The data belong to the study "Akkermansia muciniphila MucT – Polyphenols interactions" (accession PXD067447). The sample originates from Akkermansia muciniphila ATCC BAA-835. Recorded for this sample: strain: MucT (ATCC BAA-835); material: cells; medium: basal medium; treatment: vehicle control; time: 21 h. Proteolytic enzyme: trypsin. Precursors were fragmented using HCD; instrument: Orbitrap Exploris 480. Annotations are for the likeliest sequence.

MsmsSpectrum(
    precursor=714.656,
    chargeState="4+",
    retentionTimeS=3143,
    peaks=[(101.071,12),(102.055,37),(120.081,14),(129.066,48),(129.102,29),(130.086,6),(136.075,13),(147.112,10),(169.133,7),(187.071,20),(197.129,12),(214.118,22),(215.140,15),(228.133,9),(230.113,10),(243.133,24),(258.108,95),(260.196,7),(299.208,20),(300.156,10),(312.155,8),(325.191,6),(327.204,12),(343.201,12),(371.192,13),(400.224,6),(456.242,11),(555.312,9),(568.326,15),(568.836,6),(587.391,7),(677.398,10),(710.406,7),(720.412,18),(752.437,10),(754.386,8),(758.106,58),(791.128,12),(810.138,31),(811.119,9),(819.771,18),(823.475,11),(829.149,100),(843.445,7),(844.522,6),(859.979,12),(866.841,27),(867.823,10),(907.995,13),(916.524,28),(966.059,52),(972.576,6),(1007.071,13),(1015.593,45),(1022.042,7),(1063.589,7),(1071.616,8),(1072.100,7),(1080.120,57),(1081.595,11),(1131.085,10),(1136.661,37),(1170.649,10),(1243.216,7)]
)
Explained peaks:
147.11,y1
260.20,y2
587.39,y5
844.52,y7
972.58,y8
568.33,y9(2+)
859.98,y14(2+)
916.52,y15(2+)
966.06,y16(2+)
1015.59,y17(2+)
677.40,y17(3+)
1080.12,y18(2+)
720.41,y18(3+)
1136.66,y19(2+)
758.11,y19(3+)
791.13,y20(3+)
810.14,y21(3+)
1243.22,y22(2+)
829.15,y22(3+)
866.84,y23(3+)
129.07,b2
258.11,b3
371.19,b4
1170.65,b22(2+)
129.10,y1-H2O
130.09,y1-NH3
908.00,y15-NH3(2+)
1007.07,y17-NH3(2+)
1071.62,y18-NH3(2+)
752.44,b15-NH3(2+)
101.07,a2
230.11,a3
710.41,parent-NH3(4+)
187.07,GE internal
214.12,GGV internal
215.14,EL-CO internal
228.13,LN internal
243.13,EL internal
300.16,GEL internal
327.20,VLN internal
102.06,imm(E)
136.08,imm(Y)
Shortlist:
  AGELGGVLEVVLNRLAEYQEKAQKLK | 99%
Modified residues: none
Formula: C127H215N35O39
Calculated monoisotopic mass: 2854.5916 Da
Matched intensity: 82%
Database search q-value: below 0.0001
Protein: Type II secretion system protein (Amuc_1584, B2ULL7)
Residues: 150-175
Species: Akkermansia muciniphila
Neutral mass: 2854.595 Da